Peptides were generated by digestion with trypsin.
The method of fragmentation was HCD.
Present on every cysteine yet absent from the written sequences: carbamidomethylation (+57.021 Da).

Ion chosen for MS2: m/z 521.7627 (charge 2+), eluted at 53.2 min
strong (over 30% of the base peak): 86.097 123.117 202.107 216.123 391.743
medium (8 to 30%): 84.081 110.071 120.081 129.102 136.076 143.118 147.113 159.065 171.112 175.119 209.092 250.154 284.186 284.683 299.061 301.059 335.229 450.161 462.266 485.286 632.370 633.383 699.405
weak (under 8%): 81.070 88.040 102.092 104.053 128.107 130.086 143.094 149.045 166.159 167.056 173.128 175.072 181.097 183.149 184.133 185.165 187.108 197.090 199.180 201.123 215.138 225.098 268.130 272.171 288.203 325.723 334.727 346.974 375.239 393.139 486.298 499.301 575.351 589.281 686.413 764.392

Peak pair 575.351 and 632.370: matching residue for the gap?
A difference of 57.019 is observed; it matches glycine (G), residue mass 57.021.

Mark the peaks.
y1 at 175.12, y2 at 288.20, y3 at 375.24, y4 at 462.27, y5 at 575.35, y6 at 632.37, b2 at 209.09, b4-H2O at 393.14, b5-H2O at 450.16, a2 at 181.10, immonium L/I at 86.10, immonium D at 88.04

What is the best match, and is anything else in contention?
[-17.0265]-QPDSGISSIR, probability 0.99

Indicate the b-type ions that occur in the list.
b2.

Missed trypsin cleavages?
No missed sites.

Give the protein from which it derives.
Dolichyl-diphosphooligosaccharide--protein glycosyltransferase subunit 1 (Rpn1, Q91YQ5), residues 270 to 279.

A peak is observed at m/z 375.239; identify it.
m/z 375.239: y3, the last 3 residues (SIR), charge 1+.